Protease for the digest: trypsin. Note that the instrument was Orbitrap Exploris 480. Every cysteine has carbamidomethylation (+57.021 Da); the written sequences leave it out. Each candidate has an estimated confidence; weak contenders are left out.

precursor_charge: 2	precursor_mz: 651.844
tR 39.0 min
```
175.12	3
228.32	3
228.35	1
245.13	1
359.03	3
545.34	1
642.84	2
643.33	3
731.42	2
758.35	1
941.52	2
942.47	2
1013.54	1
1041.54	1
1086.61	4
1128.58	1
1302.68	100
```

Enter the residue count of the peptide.
12 residues in total.

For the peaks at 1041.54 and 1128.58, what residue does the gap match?
The spacing of 87.04 matches serine (S), whose residue mass is 87.03.

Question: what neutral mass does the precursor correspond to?
1301.673 Da [(m/z − 1.00728) × 2].

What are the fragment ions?
1302.68  p
1086.61  y10
175.12  y1
643.33  p-NH3++
731.42  y7
942.47  b9
642.84  p-H2O++
941.52  y9-NH3
245.13  y2-NH3
758.35  b7
545.34  y5
1128.58  b11
1041.54  b10
1013.54  a10

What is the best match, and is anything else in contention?
  SEQARGELAVSR [99%]